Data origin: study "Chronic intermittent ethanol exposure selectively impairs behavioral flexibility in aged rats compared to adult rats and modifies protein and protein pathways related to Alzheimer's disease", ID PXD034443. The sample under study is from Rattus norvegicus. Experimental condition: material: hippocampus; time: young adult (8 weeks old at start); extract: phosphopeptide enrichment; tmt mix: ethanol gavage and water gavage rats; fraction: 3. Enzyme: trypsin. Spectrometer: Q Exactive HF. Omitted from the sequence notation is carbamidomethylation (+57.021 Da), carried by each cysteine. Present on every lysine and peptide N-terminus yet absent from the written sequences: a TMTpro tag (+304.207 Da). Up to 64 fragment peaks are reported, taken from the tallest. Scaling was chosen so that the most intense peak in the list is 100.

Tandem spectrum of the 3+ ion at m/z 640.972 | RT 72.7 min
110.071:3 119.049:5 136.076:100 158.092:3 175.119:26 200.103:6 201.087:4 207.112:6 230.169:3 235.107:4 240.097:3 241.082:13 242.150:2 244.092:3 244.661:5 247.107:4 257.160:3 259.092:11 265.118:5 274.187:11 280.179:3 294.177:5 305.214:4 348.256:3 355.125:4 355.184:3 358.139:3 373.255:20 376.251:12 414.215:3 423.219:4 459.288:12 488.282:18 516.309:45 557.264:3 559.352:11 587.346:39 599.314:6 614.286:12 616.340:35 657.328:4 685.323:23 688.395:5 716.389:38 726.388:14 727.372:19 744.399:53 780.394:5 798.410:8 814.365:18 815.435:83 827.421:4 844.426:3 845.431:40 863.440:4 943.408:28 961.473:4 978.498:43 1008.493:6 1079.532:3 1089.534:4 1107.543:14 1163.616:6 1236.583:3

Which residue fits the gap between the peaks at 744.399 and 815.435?
Delta = 71.036; match: alanine (A) (residue mass 71.037).

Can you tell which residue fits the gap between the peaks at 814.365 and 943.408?
The distance between the peaks is 129.043, which fits the residue mass of glutamate (E), 129.043.

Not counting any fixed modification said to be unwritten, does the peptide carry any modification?
Yes; phosphorylation on T2.

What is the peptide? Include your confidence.
AT[Phospho]GAEEYAQQDVVR (confidence 99%)

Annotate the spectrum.
y(1) (175.119), y(2) (274.187), y(3) (373.255), y(4) (488.282), y(5) (616.340), y(6) (744.399), y(7) (815.435), y(8) (978.498), y(9) (1107.543), y(10) (1236.583), b(1) (376.251), b(2) (557.264), b(3) (614.286), b(4) (685.323), b(5) (814.365), b(6) (943.408), y(1)-NH3 (158.092), y(2)-NH3 (257.160), y(5)-NH3 (599.314), y(6)-H2O (726.388), y(6)-NH3 (727.372), y(7)-NH3 (798.410), y(8)-NH3 (961.473), y(9)-H2O (1089.534), b(2)-H3PO4 (459.288), b(3)-H3PO4 (516.309), b(4)-H3PO4 (587.346), b(5)-H3PO4 (716.389), b(6)-H3PO4 (845.431), b(7)-H3PO4 (1008.493), b(8)-H3PO4 (1079.532), a(1) (348.256), a(4) (657.328), AQ internal (200.103), AE internal (201.087), YA-CO internal (207.112), YA internal (235.107), EE-H2O internal (241.082), QD internal (244.092), EE internal (259.092), immonium Y (136.076), cleaved tag (305.214)

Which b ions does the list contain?
b1, b2, b3, b4, b5 and b6.

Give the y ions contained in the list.
y1, y2, y3, y4, y5, y6, y7, y8, y9 and y10.

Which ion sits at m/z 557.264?
The peak at m/z 557.264 is the ion b(2), which here means the first 2 residues (AT), charge 1+.

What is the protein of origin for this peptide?
2',3'-cyclic-nucleotide 3'-phosphodiesterase (Cnp, P13233), residues 261 to 274.